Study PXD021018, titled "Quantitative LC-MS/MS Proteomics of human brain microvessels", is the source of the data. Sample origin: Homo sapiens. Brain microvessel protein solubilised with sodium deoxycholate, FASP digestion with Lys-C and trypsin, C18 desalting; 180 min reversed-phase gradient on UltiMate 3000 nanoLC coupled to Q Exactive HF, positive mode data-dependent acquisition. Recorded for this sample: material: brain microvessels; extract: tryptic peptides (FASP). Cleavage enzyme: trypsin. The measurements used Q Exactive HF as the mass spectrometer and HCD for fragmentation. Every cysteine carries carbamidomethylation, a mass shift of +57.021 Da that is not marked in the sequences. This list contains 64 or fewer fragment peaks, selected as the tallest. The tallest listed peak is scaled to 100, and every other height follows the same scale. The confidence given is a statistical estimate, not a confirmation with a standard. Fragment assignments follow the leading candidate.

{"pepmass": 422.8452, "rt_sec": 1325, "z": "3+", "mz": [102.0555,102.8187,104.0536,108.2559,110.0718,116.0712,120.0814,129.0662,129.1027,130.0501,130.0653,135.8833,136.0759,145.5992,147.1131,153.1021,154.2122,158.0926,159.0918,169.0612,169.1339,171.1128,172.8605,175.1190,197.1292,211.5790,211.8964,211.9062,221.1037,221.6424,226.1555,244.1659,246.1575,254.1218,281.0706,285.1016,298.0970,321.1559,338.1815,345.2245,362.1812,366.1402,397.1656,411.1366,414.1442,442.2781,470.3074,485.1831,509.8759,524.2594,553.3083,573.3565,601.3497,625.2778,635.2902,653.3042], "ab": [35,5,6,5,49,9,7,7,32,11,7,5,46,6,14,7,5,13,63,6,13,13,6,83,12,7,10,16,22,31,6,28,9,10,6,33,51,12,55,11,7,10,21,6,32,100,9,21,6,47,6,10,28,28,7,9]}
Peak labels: 175.12 [y1] | 338.18 [y2] | 524.26 [y3] | 653.30 [y4] | 285.10 [b2] | 414.14 [b3] | 485.18 [b4] | 158.09 [y1-NH3] | 321.16 [y2-NH3] | 254.12 [y3-NH3++] | 635.29 [y4-H2O] | 221.10 [b2-CH4SO] | 102.06 [immonium E] | 104.05 [immonium M] | 110.07 [immonium H] | 136.08 [immonium Y] | 159.09 [immonium W]
Peptide matches:
  M[Oxidation]HEAEEWYR | 98%
PTMs: oxidation on M1; Formula: C55H75N15O18S; Explained intensity: 48%; Bonds covered: 7 of 8; Protein: Glial fibrillary acidic protein (GFAP, P14136); Residues: 250-258; Species: Homo sapiens; Precursor neutral mass: 1265.514 Da; Residues whose order the peaks leave open: M1-H2